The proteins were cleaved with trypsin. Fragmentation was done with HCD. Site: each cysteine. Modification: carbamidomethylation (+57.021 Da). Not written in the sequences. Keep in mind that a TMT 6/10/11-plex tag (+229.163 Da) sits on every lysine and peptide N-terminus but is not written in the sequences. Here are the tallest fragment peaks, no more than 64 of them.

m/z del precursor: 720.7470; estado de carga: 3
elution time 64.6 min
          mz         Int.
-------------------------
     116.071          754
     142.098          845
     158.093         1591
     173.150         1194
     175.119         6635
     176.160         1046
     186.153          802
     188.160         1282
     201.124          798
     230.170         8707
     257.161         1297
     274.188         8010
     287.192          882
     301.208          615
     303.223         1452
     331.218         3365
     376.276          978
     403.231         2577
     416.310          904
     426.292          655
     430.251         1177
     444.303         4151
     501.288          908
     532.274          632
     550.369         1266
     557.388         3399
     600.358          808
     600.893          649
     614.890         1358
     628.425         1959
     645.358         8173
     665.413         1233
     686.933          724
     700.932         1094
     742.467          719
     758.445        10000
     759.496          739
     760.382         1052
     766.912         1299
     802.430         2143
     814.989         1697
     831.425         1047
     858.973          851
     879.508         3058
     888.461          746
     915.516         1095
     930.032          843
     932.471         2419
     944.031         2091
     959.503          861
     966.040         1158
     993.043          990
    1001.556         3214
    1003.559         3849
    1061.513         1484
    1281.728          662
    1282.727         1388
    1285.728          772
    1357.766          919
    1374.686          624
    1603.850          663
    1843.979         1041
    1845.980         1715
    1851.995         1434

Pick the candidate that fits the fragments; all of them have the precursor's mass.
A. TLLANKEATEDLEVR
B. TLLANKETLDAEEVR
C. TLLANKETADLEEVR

Candidate C.

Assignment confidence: 0.99
Labelled peaks: 175.119 = y1+, 274.188 = y2+, 403.231 = y3+, 532.274 = y4+, 645.358 = y5+, 760.382 = y6+, 831.425 = y7+, 932.471 = y8+, 1061.513 = y9+, 766.912 = y11++, 1603.850 = y12+, 802.430 = y12++, 858.973 = y13++, 915.516 = y14++, 331.218 = b1+, 444.303 = b2+, 557.388 = b3+, 628.425 = b4+, 742.467 = b5+, 550.369 = b6++, 614.890 = b7++, 665.413 = b8++, 700.932 = b9++, 758.445 = b10++, 814.989 = b11++, 879.508 = b12++, 944.031 = b13++, 158.093 = y1-NH3+, 257.161 = y2-NH3+, 426.292 = b2-H2O+, 303.223 = a1+, 416.310 = a2+, 230.170 = whole tag